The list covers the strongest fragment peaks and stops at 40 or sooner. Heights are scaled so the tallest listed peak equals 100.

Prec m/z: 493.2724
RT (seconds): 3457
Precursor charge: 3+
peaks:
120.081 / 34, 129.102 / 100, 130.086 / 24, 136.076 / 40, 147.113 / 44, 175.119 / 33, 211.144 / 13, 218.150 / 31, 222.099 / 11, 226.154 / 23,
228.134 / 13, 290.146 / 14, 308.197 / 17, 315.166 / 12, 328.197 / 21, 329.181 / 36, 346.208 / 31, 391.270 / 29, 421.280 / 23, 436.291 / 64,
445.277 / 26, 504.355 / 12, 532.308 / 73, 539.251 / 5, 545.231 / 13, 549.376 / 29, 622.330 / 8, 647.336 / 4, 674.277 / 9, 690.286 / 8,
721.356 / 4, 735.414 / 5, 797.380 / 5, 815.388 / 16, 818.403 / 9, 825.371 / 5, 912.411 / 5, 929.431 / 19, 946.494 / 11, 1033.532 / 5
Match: KLWSMHLHVQAK (0.90)
Modified residues: none
Formula: C68H108N20O15S
Monoisotopic mass: 1476.8024 Da
Matched intensity: 37%
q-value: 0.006
Protein: Protein virilizer homolog (VIRMA, Q69YN4)
Location: 1145-1156
Measured neutral mass: 1476.795 Da
Order not fixed by the main ion series: K1-H8
Peak labels: [(129.10, "y1-H2O+"), (130.09, "y1-NH3+"), (147.11, "y1+"), (218.15, "y2+"), (328.20, "y3-H2O+"), (329.18, "y3-NH3+"), (346.21, "y3+"), (445.28, "y4+"), (946.49, "y8-NH3+"), (1033.53, "b8+")]

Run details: The sample is from Homo sapiens. Sample details: strain: MDA-MB-231; material: cell lysate; extract: RNA pull-down with biotinylated antisense probe, on-bead tryptic digest. The digest was prepared with trypsin. The instrument was Orbitrap Exploris 480, and the fragmentation method was HCD.